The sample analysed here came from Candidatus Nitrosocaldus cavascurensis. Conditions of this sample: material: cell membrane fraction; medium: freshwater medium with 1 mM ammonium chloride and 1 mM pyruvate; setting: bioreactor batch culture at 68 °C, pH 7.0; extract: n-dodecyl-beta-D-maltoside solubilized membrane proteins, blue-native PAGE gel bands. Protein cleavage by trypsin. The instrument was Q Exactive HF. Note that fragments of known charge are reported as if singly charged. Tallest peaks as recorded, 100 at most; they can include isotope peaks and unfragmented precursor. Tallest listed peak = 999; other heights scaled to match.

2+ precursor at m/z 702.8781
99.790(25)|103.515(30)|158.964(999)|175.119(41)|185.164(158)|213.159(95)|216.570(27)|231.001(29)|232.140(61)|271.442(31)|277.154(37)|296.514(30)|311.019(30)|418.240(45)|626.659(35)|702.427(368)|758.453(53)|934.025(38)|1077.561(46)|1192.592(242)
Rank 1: IVDDGFNLLSVGR, almost certain, 99%
Modified residues: none
Elemental formula: C62H101N17O20
Calculated mass: 1403.7409 Da
Precursor mass error: +0.5 ppm
Matched intensity: 31%
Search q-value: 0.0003
Protein match: Glycosyl transferase, group 1 (NCAV_0577, A0A2K5AQ53)
Residues: 189-201
Taxon: Candidatus Nitrosocaldus
Peak assignments:
- 175.12: y1
- 185.16: a2
- 213.16: b2
- 232.14: y2
- 418.24: y4
- 758.45: y7
- 1077.56: y10
- 1192.59: y11